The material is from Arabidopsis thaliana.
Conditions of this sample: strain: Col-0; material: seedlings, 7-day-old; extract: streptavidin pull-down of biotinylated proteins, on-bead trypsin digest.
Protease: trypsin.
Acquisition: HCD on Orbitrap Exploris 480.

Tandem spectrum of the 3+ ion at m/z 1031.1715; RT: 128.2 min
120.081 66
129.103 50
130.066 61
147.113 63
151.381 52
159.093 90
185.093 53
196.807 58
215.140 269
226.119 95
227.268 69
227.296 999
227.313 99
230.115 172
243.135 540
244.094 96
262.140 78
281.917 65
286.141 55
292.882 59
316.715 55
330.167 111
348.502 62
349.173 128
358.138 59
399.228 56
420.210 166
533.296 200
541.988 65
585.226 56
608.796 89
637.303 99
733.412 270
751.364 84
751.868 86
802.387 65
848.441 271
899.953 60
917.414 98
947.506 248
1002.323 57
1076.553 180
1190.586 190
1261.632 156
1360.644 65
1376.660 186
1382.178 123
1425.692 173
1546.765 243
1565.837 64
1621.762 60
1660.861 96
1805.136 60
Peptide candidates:
1. IESPQYDIHYWLGIDANEVDSILASDK (confident)
PTMs: none
Precursor error: +3.4 ppm
Explained intensity: 54%
Cleavages seen: 15 of 26
Observed mass: 3090.493 Da
Order not fixed by the main ion series: I1-E2, P4-L12, G13-I14, S21-I22
Fragment matches: 129.103 = y1-H2O | 147.113 = y1 | 159.093 = imm W | 185.093 = internal SP | 215.140 = a2 | 226.119 = internal PQ | 243.135 = b2 | 244.094 = internal NE | 262.140 = y2 | 286.141 = internal GID | 330.167 = b3 | 349.173 = y3 | 399.228 = internal LGID | 420.210 = y4 | 533.296 = y5 | 733.412 = y7 | 848.441 = y8 | 947.506 = y9 | 1076.553 = y10 | 1190.586 = y11 | 1261.632 = y12 | 1376.660 = y13 | 1546.765 = y15